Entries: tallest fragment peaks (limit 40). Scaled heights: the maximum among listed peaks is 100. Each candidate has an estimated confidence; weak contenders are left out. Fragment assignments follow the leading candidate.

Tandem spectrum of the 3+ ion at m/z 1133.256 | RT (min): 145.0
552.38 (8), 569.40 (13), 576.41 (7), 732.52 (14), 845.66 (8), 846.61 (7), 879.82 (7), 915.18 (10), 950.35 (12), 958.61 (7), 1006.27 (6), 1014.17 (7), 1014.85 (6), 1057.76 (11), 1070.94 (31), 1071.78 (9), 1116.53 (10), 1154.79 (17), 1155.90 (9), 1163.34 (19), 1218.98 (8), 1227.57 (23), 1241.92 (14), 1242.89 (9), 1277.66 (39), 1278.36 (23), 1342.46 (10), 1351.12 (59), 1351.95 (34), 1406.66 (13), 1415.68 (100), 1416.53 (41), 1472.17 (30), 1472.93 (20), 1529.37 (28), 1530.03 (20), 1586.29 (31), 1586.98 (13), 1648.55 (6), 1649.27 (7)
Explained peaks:
- y6, 576.41
- y8 +GV, 732.52
- y9 +L, 845.66
- y10 +I, 958.61
- y11 +V, 1057.76
- y12 +P, 1154.79
- y13 +S, 1241.92
- y19++, 950.35
- y20++ +Q, 1014.17
- y21++ +L, 1070.94
- y26++, 1351.12
- y27++ +E, 1415.68
- y28++ +L, 1472.17
- y30++ +NN, 1586.29
- b5, 569.40
- b5-NH3, 552.38
- b18-H2O++, 1006.27
- y25++ or b23++, 1277.66
- y12 isotope, 1155.90
- y13 isotope, 1242.89
Sequence: NLNNLEFTQAILQAAEEEKSPVILGVSEGAGR (probable, 90%)
Modifications: none
Chemical formula: C147H241N41O51
Calculated mass: 3396.7525 Da
Matched intensity: 58%
Backbone bonds with an ion: 14 of 31
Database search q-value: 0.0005
Organism: Bacillus subtilis
Order not fixed by the main ion series: N1-L2, F7-I11, A14-K19, G25-V26, S27-R32

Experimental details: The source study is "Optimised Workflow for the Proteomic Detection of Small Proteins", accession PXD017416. Species sampled: Bacillus subtilis subsp. subtilis str. 168. Sample details: strain: 168 trp+; material: cells; extract: trypsin digest; method: LTQ Orbitrap Elite, CID. The digesting enzyme was trypsin. The spectra were recorded with CID fragmentation. Fragment masses are of low resolution, good to about 0.5 m/z.